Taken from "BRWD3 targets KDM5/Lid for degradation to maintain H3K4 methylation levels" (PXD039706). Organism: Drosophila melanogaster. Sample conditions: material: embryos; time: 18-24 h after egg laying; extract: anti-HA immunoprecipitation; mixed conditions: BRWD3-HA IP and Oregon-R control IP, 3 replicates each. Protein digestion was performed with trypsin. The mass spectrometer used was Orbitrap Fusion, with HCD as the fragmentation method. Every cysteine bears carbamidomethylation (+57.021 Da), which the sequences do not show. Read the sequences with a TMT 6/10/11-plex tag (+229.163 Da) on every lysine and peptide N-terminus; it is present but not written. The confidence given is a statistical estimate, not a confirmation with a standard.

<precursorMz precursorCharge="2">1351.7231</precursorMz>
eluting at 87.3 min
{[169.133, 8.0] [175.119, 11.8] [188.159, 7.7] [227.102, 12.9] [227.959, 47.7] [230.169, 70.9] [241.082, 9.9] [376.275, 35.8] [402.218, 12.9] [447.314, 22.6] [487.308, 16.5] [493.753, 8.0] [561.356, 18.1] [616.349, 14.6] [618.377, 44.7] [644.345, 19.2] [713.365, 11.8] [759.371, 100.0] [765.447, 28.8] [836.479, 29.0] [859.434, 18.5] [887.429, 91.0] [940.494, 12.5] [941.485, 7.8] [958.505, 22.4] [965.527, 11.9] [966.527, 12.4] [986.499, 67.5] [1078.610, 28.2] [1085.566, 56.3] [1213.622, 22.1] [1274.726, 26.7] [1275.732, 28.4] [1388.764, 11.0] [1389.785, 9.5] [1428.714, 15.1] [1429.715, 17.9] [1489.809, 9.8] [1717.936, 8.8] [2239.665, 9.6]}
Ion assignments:
ion	m/z
y1	376.275
y2	447.314
y3	561.356
y4	618.377
y5	765.447
y6	836.479
y7	965.527
y8	1078.610
y10	1274.726
y11	1388.764
y12	1489.809
b2	402.218
b4	644.345
b5	759.371
b6	887.429
b7	986.499
b8	1085.566
b9	1213.622
b11	1428.714
a3	487.308
a4	616.349
a6	859.434
a7	958.505
cleaved tag	230.169
y7 isotope	966.527
y10 isotope	1275.732
b11 isotope	1429.715
Rank 1: GS[+27.9949]LEDQVVQTNPVLEAFGNAK 0.85 / something unlisted 0.15
Monoisotopic mass: 2701.4329 Da
Error: -0.4 ppm
Matched intensity: 84%
Bond coverage: 17 of 20
Neutral mass: 2701.432 Da